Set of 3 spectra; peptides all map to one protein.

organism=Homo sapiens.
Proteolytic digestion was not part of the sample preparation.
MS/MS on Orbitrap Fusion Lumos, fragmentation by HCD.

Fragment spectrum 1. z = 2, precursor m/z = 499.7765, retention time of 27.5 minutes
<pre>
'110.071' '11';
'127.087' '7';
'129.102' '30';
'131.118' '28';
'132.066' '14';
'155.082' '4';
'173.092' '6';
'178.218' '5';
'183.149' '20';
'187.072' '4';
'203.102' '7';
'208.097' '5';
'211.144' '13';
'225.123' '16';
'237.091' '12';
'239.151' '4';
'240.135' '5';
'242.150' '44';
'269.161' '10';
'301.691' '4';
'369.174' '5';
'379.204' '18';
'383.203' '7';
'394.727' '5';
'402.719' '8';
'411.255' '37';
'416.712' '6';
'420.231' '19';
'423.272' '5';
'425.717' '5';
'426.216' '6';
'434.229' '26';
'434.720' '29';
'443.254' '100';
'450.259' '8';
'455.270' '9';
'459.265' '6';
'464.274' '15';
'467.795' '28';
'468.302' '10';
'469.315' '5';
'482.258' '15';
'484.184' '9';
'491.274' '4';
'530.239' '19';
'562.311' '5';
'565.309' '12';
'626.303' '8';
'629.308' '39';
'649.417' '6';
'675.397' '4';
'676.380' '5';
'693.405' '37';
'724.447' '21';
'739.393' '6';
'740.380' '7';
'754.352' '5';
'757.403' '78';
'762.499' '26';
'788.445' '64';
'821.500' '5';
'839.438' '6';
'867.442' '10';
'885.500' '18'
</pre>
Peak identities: y2 at 269.161 | y3 at 383.203 | y4 at 530.239 | y5 at 629.308 | y6 at 757.403 | y6 2+ at 379.204 | b2 at 242.150 | b4 at 469.315 | b7 2+ at 434.229 | y5-CH4SO at 565.309 | y6-CH4SO at 693.405 | y6-NH3 at 740.380 | y7-NH3 2+ at 434.720 | b2-NH3 at 225.123 | b7-NH3 2+ at 425.717 | imm(H) at 110.071
Proposed peptide: LQKVM(+15.99)NHI, 99%

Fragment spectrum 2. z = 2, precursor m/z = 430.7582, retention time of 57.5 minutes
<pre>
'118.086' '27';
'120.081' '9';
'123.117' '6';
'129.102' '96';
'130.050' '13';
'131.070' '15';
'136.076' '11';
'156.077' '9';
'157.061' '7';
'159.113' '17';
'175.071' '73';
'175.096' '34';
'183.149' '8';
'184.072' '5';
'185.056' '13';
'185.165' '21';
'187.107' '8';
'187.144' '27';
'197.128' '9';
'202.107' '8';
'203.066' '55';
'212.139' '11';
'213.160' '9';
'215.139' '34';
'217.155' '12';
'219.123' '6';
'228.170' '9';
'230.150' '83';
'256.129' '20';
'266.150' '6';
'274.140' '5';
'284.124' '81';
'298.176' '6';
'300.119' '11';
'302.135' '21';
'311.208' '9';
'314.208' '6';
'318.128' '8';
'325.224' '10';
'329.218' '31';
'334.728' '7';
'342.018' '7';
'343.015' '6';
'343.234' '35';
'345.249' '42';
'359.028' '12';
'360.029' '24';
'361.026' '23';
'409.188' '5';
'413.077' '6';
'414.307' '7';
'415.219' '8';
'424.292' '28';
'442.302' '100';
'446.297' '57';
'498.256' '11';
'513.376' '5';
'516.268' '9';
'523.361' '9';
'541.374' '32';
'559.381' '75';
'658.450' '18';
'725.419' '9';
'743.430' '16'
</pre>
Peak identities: y1 at 118.086 | y2 at 217.155 | y3 at 345.249 | y4 at 446.297 | y5 at 559.381 | y6 at 658.450 | b2 at 203.066 | b3 at 302.135 | b4 at 415.219 | b5 at 516.268 | b7 at 743.430 | y4-NH3 2+ at 215.139 | y5-H2O at 541.374 | b2-H2O at 185.056 | b3-H2O at 284.124 | b5-H2O at 498.256 | b7-H2O at 725.419 | a2 at 175.071 | a3 at 274.140 | internal SV-CO at 159.113 | internal VL-CO at 185.165 | internal SV at 187.107 | internal TK-H2O at 212.139 | internal VL at 213.160 | internal KV at 228.170 | internal TK at 230.150 | internal TKV-H2O at 311.208 | internal VLT at 314.208 | internal LTK-H2O at 325.224 | internal TKV at 329.218 | internal LTK at 343.234 | internal VLTK at 442.302
Proposed peptide: DSVLTKVV, 99%

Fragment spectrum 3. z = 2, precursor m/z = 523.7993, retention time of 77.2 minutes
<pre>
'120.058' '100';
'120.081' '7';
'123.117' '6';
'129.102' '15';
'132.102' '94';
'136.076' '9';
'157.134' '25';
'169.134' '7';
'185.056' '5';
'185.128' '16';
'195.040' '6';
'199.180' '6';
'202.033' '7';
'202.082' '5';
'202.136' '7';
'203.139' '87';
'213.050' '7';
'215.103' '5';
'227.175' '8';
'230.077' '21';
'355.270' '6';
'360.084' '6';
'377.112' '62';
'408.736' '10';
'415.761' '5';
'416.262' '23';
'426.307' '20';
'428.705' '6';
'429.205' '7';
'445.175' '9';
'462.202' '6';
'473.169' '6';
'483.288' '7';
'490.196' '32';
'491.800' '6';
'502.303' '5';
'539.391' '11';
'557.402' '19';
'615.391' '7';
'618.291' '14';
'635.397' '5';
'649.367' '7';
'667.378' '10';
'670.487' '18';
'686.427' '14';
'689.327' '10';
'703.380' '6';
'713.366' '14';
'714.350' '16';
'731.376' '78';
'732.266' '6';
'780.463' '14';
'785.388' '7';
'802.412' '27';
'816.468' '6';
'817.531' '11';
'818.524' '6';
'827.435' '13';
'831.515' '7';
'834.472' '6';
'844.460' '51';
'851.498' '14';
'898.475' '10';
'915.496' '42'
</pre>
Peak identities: y1 at 132.102 | y2 at 203.139 | y5 at 557.402 | y6 at 670.487 | b2 at 230.077 | b3 at 377.112 | b4 at 490.196 | b5 at 618.291 | b6 at 731.376 | b7 at 844.460 | b8 at 915.496 | y2-H2O at 185.128 | b2-NH3 at 213.050 | b3-NH3 at 360.084 | b4-NH3 at 473.169 | b6-CH4SO at 667.378 | b6-H2O at 713.366 | b6-NH3 at 714.350 | b7-CH4SO at 780.463 | b7-NH3 at 827.435 | b8-CH4SO at 851.498 | b8-NH3 at 898.475 | a2 at 202.082 | a4 at 462.202 | a6 at 703.380 | a7 at 816.468 | precursor-CH4SO 2+ at 491.800 | internal IL-CO at 199.180 | internal IL at 227.175 | internal LKI at 355.270 | internal KILA at 426.307 | internal M(+15.99)LKI at 502.303
Proposed peptide: DNM(+15.99)LKILAI, 99%

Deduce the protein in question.
E3 ubiquitin-protein ligase RNF213 (RNF213, Q63HN8).